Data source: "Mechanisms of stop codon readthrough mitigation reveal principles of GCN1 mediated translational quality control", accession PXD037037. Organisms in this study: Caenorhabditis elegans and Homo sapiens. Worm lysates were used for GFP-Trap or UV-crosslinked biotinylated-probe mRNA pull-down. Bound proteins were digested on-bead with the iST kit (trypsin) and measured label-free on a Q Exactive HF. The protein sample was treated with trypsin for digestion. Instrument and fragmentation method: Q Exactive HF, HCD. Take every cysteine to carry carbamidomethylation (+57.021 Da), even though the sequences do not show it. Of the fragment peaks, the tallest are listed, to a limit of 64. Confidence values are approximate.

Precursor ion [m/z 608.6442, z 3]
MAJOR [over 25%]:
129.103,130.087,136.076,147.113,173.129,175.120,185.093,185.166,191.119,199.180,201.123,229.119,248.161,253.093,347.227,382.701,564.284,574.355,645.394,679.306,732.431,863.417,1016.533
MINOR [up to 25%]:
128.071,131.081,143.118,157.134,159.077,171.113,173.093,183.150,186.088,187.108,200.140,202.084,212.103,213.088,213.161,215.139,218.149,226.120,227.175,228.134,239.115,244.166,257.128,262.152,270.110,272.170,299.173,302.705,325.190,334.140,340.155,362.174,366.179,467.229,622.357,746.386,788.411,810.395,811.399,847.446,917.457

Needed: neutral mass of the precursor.
1822.911 Da, obtained as 3 × (m/z − 1.00728).

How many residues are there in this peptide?
The peptide is 17 residues long.

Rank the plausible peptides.
#1 DPTIHDIANDSANIVTK	almost certain

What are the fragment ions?
147.113 -> y1, 248.161 -> y2, 347.227 -> y3, 574.355 -> y5, 645.394 -> y6, 732.431 -> y7, 847.446 -> y8, 213.088 -> b2, 564.284 -> b5, 679.306 -> b6, 340.155 -> b6^2+, 863.417 -> b8, 129.103 -> y1-18, 130.087 -> y1-17, 185.093 -> a2, 299.173 -> IAN internal, 366.179 -> IHD internal, 467.229 -> TIHD internal

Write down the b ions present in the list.
b2, b5, b6 and b8.

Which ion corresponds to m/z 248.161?
The peak at m/z 248.161 is y2: the last 2 residues (TK), charge 1+.